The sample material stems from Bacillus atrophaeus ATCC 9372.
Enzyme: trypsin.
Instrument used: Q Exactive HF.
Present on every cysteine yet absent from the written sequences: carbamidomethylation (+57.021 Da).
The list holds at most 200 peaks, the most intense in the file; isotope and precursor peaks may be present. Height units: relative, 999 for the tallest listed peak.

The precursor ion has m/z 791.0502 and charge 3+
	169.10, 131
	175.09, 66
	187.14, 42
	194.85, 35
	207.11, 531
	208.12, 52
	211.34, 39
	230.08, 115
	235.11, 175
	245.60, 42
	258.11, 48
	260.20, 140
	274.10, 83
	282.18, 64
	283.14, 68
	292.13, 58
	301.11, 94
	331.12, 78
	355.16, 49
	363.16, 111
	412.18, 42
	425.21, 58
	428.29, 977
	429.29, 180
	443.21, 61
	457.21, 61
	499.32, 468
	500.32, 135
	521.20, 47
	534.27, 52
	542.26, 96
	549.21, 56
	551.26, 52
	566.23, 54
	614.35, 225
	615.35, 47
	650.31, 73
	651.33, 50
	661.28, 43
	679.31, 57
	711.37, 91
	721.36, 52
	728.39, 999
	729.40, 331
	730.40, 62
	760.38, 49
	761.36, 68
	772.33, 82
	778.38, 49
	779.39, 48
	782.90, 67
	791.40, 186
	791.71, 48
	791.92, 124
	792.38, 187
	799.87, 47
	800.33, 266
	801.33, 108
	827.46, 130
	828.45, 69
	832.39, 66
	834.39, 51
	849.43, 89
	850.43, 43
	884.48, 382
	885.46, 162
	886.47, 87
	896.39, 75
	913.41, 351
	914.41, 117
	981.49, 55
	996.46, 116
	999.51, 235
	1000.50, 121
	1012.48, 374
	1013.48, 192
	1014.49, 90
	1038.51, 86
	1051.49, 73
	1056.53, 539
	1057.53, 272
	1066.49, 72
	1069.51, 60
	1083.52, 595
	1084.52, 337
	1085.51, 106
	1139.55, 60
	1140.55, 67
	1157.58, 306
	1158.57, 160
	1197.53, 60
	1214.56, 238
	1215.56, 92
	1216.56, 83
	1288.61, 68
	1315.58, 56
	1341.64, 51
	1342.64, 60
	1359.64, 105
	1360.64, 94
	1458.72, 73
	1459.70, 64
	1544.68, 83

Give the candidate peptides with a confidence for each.
- AYQENGHIVAMTGDGVNDAPAIK (prob. 0.99)

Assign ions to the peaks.
169.10	int(AP)
207.11	a2
208.12	a2 M+1
230.08	int(ND)
235.11	b2
258.11	int(QE)
260.20	y2
274.10	int(TGD)
282.18	int(PAI)
292.13	int(YQ)
301.11	int(ENG)
331.12	int(TGDG)
355.16	int(DAPA)
363.16	b3
428.29	y4
429.29	y4 M+1
457.21	b8^2
499.32	y5
500.32	y5 M+1
542.26	b10^2
614.35	y6
615.35	y6 M+1
711.37	y7-NH3
721.36	y15-NH3^2
728.39	y7
729.40	y7 M+1
730.40	y7 M+2
772.33	a7
800.33	b7
801.33	b7 M+1
827.46	y8
828.45	y8 M+1
884.48	y9
896.39	b8-NH3
913.41	b8
914.41	b8 M+1
981.49	y10-H2O
996.46	y20-NH3^2
999.51	y10
1012.48	b9
1038.51	y11-H2O
1056.53	y11
1057.53	y11 M+1
1066.49	b10-NH3
1083.52	b10
1084.52	b10 M+1
1085.51	b10 M+2
1139.55	y12-H2O
1140.55	y12-NH3
1157.58	y12
1197.53	b11-NH3
1214.56	b11
1215.56	b11 M+1
1216.56	b11 M+2
1288.61	y13
1341.64	y14-H2O
1342.64	y14-NH3
1359.64	y14
1360.64	y14 M+1
1458.72	y15
1544.68	b15

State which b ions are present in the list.
b2, b3, b7, b8, b9, b10, b11 and b15.

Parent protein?
P-type calcium transport ATPase (BATR1942_05620, A0ABN3ZBE9), residues 620 to 642.